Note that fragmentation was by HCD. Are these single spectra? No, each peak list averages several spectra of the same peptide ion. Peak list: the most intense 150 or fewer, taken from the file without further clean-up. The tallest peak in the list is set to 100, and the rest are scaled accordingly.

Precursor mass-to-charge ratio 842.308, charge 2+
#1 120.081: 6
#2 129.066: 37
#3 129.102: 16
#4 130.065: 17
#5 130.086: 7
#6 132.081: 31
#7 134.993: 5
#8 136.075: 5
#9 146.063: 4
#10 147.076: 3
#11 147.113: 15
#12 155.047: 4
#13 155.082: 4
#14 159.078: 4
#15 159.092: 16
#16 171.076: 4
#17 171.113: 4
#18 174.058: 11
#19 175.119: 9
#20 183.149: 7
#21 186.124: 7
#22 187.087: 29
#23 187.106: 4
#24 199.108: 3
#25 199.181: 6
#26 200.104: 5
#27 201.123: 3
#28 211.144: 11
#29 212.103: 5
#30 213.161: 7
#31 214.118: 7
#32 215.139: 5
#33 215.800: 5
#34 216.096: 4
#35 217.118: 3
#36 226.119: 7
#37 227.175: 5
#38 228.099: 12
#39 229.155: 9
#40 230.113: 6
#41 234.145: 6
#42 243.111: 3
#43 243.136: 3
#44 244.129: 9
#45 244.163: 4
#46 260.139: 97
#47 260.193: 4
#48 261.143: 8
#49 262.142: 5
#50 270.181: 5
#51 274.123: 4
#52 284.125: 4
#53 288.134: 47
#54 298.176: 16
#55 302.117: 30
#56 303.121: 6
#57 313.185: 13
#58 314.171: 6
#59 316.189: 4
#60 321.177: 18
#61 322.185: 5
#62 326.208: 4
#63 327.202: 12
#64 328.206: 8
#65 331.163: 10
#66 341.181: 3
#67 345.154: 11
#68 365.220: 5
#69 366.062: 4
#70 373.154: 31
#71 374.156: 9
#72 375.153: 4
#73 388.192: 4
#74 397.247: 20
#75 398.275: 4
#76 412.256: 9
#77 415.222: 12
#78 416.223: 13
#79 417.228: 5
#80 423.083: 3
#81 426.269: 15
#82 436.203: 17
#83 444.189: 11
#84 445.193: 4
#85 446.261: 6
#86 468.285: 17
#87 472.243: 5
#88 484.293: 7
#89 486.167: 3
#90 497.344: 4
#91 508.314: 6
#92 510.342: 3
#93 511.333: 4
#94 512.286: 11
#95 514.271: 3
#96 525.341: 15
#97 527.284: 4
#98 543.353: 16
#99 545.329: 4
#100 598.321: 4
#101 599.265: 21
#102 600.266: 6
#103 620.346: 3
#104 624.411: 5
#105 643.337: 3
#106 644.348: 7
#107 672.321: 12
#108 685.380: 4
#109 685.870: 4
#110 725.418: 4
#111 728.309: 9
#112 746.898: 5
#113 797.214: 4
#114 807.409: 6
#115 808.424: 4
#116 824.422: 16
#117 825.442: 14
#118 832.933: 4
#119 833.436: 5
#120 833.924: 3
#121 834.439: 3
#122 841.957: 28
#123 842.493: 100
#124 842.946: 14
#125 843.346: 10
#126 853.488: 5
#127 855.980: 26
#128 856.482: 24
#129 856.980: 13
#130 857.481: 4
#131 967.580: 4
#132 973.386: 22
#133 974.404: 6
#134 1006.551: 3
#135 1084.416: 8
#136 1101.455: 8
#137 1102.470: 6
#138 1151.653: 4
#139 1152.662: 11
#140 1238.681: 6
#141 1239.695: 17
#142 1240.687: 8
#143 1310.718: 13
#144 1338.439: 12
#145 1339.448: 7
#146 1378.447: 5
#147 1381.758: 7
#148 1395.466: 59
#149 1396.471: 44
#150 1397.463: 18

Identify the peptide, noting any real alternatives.
  TWGC[+119.0041]QM[+15.9949]NEYDSSK	very likely
  TW[+15.9949]GC[+119.0041]QMNEYDSSK	long shot
The doubt is over which residue is modified.

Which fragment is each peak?
260.14 -> a(2), 288.13 -> b(2), 599.27 -> y(5), 321.18 -> y(3), 436.20 -> y(4), 159.09 -> imm. W, 129.10 -> y(1)-H2O, 147.11 -> y(1), 345.15 -> b(3), 728.31 -> y(6), 261.14 -> a(2) iso1, 130.09 -> y(1)-NH3, 600.27 -> y(5) iso1, 234.15 -> y(2), 136.08 -> imm. Y, 322.19 -> y(3) iso1, 217.12 -> y(2)-NH3

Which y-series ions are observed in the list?
y1, y2, y3, y4, y5 and y6.